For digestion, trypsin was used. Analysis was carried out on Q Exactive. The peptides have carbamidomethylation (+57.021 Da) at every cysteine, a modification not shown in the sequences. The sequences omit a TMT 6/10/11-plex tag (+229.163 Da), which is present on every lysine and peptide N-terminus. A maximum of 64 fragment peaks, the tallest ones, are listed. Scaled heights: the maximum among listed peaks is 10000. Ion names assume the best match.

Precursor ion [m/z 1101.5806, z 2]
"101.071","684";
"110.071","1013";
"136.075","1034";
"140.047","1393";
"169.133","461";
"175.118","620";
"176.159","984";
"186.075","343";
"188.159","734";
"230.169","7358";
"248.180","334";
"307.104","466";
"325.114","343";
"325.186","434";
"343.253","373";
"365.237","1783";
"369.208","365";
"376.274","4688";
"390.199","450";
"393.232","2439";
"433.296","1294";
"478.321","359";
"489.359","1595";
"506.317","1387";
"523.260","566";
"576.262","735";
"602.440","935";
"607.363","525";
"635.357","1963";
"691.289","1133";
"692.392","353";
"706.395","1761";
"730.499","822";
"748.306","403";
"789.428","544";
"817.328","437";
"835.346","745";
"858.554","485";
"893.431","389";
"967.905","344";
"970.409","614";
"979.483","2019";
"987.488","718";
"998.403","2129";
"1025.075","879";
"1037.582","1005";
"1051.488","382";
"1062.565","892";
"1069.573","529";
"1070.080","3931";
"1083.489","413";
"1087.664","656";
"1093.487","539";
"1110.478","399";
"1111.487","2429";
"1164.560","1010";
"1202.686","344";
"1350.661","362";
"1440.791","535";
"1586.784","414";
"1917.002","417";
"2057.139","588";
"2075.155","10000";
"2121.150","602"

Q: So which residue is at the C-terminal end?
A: The residue is lysine (K).

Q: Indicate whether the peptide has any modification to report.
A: Yes, modified as follows: oxidation on M5 and oxidation on M6.

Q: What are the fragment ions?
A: 376.27 is y1 | 489.36 is y2 | 602.44 is y3 | 730.50 is y4 | 858.55 is y5 | 1087.66 is y7 | 1202.69 is y8 | 393.23 is b1 | 506.32 is b2 | 635.36 is b3 | 706.40 is b4 | 789.43 is b5-CH4SO | 1051.49 is b7-CH4SO | 365.24 is a1 | 478.32 is a2 | 607.36 is a3 | 1069.57 is prec-CH4SO^2+ | 101.07 is immonium Q | 136.08 is immonium Y | 230.17 is intact tag

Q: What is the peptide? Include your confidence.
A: YLEAM(ox)M(ox)DTQQQLIK (0.99)